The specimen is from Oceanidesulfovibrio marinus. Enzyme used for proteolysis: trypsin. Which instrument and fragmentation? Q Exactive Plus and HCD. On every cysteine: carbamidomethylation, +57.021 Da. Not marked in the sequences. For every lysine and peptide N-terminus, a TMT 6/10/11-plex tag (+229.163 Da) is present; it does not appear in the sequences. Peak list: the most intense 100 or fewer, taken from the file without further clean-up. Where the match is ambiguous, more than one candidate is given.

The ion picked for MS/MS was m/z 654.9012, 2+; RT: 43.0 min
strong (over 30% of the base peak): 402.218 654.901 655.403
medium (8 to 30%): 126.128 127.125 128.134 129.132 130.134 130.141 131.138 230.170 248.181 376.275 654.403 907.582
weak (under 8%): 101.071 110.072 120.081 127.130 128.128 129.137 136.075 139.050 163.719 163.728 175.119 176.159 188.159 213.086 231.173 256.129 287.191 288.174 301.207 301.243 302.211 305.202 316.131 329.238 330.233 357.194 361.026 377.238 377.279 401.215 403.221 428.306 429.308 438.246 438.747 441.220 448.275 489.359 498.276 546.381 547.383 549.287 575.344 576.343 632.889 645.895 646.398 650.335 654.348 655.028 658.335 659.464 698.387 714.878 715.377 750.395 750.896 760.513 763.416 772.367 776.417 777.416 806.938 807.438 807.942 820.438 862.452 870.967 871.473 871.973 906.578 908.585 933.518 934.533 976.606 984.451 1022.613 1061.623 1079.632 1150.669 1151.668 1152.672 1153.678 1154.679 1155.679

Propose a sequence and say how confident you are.
#1 GN[Deamidated]FTLGIK | 99%

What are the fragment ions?
654.901 [precursor 2+], 655.403 [precursor 2+ isotope], 402.218 [b2], 907.582 [y6], 130.134 [reporter ion], 126.128 [reporter ion], 128.134 [reporter ion], 230.170 [intact tag], 131.138 [reporter ion], 130.141 [reporter ion], 127.125 [reporter ion], 376.275 [y1], 129.132 [reporter ion], 908.585 [y6 isotope], 546.381 [y3], 403.221 [b2 isotope], 287.191 [b1], 760.513 [y5], 489.359 [y2], 645.895 [precursor-H2O 2+], 659.464 [y4], 549.287 [b3], 933.518 [b7], 330.233 [y4 2+], 129.137 [reporter ion], 377.279 [y1 isotope], 820.438 [b6], 120.081 [Imm-F], 1022.613 [y7], 763.416 [b5], 127.130 [reporter ion], 650.335 [b4], 646.398 [precursor-H2O 2+ isotope], 231.173 [intact tag isotope], 128.128 [reporter ion], 547.383 [y3 isotope]

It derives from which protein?
Large ribosomal subunit protein uL5 (rplE, A0A6P1ZE47), residues 126 to 133.

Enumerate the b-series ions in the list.
b1, b2, b3, b4, b5, b6 and b7.

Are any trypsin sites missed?
Missed sites: 0.